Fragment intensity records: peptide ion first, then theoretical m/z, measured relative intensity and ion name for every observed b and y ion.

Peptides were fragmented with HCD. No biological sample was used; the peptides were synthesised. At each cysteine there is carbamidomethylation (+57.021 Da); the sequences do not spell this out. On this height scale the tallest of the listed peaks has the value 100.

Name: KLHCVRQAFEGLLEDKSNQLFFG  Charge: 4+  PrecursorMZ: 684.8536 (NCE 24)
223.1077 [95%] y2;
242.1863 [5%] b2;
370.1761 [13%] y3;
442.8960 [4%] b11+++;
518.2854 [5%] b13+++;
561.2996 [3%] b14+++;
635.3297 [9%] b10++;
663.8404 [11%] b11++;
671.3509 [5%] b17+++;
709.3652 [7%] b18+++;
720.3824 [30%] b12++;
752.0514 [69%] b19+++;
776.9245 [20%] b13++;
789.7461 [94%] b20+++;
838.7689 [100%] b21+++;
841.4458 [12%] b14++;
898.9592 [8%] b15++

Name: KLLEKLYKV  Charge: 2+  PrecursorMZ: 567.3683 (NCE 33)
118.0863 [12%] y1;
242.1863 [26%] b2;
246.1812 [55%] y2;
355.2704 [19%] b3;
409.2445 [16%] y3;
444.7813 [7%] b7++;
484.3130 [58%] b4;
503.3208 [7%] y8++;
508.8288 [41%] b8++;
522.3286 [13%] y4;
612.4079 [18%] b5;
650.4236 [28%] y5;
725.4920 [21%] b6;
779.4662 [38%] y6;
888.5553 [73%] b7;
892.5502 [100%] y7;
1005.6343 [69%] y8

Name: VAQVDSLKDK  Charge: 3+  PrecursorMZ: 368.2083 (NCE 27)
147.1128 [30%] y1;
171.1128 [61%] b2;
195.6210 [1%] y3++;
252.1630 [2%] y4++;
262.1397 [46%] y2;
295.6790 [25%] y5++;
299.1714 [21%] b3;
353.1925 [26%] y6++;
390.2347 [42%] y3;
398.2398 [1%] b4;
402.7267 [29%] y7++;
466.7560 [22%] y8++;
478.7560 [1%] b9++;
502.2746 [65%] y9++;
503.3188 [14%] y4;
513.2667 [1%] b5;
590.3508 [49%] y5;
705.3777 [91%] y6;
804.4462 [100%] y7;
932.5048 [1%] y8

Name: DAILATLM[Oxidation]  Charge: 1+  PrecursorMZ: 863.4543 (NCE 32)
166.0532 [59%] y1;
187.0713 [12%] b2;
279.1373 [42%] y2;
300.1554 [100%] b3;
380.1850 [15%] y3;
413.2395 [37%] b4;
451.2221 [9%] y4;
484.2766 [13%] b5;
564.3062 [4%] y5;
585.3243 [7%] b6;
677.3902 [1%] y6;
698.4083 [1%] b7

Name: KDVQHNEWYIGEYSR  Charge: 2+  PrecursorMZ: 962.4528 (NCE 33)
175.1190 [35%] y1;
244.1292 [16%] b2;
262.1510 [19%] y2;
343.1976 [17%] b3;
425.2143 [43%] y3;
471.2562 [19%] b4;
608.3151 [40%] b5;
611.2784 [81%] y5;
685.8280 [8%] b11++;
722.3580 [16%] b6;
724.3624 [47%] y6;
727.3284 [36%] y11++;
840.8919 [40%] y13++;
851.4006 [18%] b7;
887.4258 [66%] y7;
898.4053 [19%] y14++;
1037.4799 [12%] b8;
1073.5051 [86%] y8;
1200.5432 [17%] b9;
1202.5476 [47%] y9;
1313.6273 [13%] b10;
1316.5906 [100%] y10;
1453.6495 [96%] y11;
1581.7081 [17%] y12